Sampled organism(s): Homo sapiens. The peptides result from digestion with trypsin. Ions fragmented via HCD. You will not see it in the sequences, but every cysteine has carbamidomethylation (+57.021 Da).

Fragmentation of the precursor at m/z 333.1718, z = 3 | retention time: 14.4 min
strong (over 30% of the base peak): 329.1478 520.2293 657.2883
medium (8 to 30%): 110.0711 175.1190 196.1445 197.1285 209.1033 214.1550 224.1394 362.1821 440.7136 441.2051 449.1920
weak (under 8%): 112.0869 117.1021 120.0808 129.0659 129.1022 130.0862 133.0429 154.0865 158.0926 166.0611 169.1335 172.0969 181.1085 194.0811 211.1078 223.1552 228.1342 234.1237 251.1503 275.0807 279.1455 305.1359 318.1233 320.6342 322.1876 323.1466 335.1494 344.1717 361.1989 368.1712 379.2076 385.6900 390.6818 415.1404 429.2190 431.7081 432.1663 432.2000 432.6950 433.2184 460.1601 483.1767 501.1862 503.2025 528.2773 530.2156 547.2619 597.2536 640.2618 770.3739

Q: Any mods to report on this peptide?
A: No, nothing to report.

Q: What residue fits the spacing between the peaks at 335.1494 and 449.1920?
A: A residue mass of 114.0429, that of asparagine (N), matches the observed gap of 114.0426.

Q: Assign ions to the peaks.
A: immonium H = 110.0711 | immonium R-NH3 = 112.0869 | immonium C(cam) = 133.0429 | y1-NH3 = 158.0926 | y1 = 175.1190 | HA-CO internal = 181.1085 | HA internal = 209.1033 | b2-NH3 = 211.1078 | IH-CO internal = 223.1552 | b2 = 228.1342 | IH internal = 251.1503 | NC internal = 275.0807 | y2-NH3 = 318.1233 | y5-NH3++ = 320.6342 | IHA internal = 322.1876 | HAN internal = 323.1466 | y5++ = 329.1478 | y2 = 335.1494 | QIH internal = 379.2076 | y6++ = 385.6900 | y3-NH3 = 432.1663 | y7-NH3++ = 441.2051 | y3 = 449.1920 | HANC internal = 483.1767 | y4-NH3 = 503.2025 | y4 = 520.2293 | y5-NH3 = 640.2618 | y5 = 657.2883 | y6 = 770.3739

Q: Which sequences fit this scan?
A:
* VQIHANCR: 99%

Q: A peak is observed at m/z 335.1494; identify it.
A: At m/z 335.1494 the ion is y2, which denotes the last 2 residues (CR), charge 1+.